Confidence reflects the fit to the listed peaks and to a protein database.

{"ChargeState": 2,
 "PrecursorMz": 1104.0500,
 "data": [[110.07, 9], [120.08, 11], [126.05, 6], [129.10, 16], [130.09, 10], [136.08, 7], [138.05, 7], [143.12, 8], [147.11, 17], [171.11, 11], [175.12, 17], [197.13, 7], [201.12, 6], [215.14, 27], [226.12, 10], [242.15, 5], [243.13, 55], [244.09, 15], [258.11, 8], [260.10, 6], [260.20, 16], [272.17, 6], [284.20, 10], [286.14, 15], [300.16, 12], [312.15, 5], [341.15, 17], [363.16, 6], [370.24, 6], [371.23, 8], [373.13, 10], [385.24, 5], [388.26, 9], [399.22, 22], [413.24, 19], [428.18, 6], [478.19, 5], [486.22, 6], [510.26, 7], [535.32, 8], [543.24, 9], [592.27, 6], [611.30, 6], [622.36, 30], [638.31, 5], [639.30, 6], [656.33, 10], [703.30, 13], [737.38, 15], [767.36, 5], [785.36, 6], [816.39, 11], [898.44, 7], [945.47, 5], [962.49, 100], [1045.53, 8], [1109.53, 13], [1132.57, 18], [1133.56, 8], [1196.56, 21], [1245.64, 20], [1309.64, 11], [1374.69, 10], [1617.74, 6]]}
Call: IEIGLDQELSM[+15.9949]PQDSFQLK [99%]
Chemical formula: C96H155N23O34S | Calculated mass: 2206.0828 Da | Error: +1.2 ppm | Matched intensity: 77% | Bond coverage: 12 of 18 | Specificity: one end was not made by the enzyme | Residues the ladder does not order: I1-E2, I3-G4, L5-E8, P12-Q13
Interpreted peaks: y1 (147.11), y2 (260.20), y3 (388.26), y4 (535.32), y5 (622.36), y6 (737.38), y8 (962.49), y9 (1109.53), y10 (1196.56), y11 (1309.64), b2 (243.13), b4 (413.24), y1-H2O (129.10), y1-NH3 (130.09), y3-H2O (370.24), y3-NH3 (371.23), y8-NH3 (945.47), y9-CH4SO (1045.53), y10-CH4SO (1132.57), y12-CH4SO (1374.69), a2 (215.14), a4 (385.24), internal IG-CO (143.12), internal IG (171.11), internal LS (201.12), internal PQ (226.12), internal QL (242.15), internal DQ (244.09), internal QE (258.11), internal IGL (284.20), internal GLD (286.14), internal EIG (300.16), internal PQD (341.15), internal SFQ (363.16), internal DQE (373.13), internal IGLD (399.22), internal PQDS (428.18), internal QDSF (478.19), internal LDQE (486.22), internal PQDSFQ (703.30), F immonium (120.08)

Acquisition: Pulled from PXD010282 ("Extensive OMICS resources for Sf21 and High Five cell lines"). Species in the dataset: Spodoptera frugiperda and Trichoplusia ni. Experimental condition: strain: Sf21; material: cells; extract: tryptic peptides, high pH reversed-phase prefractionated; method: MaxQuant Andromeda peak list, HCD FTMS. enzyme=trypsin. Fragments with a clear isotope pattern were recalculated as singly charged ions.